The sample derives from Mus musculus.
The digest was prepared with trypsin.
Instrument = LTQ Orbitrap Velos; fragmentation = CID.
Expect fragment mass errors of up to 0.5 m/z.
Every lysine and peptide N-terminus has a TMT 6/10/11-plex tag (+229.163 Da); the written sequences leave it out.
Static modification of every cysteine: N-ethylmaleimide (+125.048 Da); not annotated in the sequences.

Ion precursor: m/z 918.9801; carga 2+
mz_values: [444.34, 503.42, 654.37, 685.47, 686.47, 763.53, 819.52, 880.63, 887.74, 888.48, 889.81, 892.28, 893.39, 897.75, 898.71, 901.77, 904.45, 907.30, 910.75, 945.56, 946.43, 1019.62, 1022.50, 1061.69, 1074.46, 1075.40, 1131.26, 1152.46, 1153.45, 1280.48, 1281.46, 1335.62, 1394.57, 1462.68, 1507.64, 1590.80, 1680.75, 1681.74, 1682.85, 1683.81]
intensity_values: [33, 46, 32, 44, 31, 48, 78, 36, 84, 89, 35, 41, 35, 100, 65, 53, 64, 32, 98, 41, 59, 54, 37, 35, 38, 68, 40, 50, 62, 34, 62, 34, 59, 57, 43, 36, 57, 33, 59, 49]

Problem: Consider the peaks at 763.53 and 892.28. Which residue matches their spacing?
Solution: Measured gap 128.75 versus residue mass 129.04: a match to glutamate (E).

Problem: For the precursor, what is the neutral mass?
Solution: First m/z − 1.00728, then × 2: 1835.946 Da.

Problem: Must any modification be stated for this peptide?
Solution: No modification to report.

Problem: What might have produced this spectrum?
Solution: TLLQMEEMESQIR - 0.99

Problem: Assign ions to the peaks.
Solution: 503.42 is y4 | 763.53 is y6 | 892.28 is y7 | 1152.46 is y9 | 1280.48 is y10 | 444.34 is b2 | 685.47 is b4 | 945.56 is b6 | 1074.46 is b7

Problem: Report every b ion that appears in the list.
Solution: b2, b4, b6 and b7.

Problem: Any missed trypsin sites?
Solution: It has none.

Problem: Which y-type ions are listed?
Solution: y4, y6, y7, y9 and y10.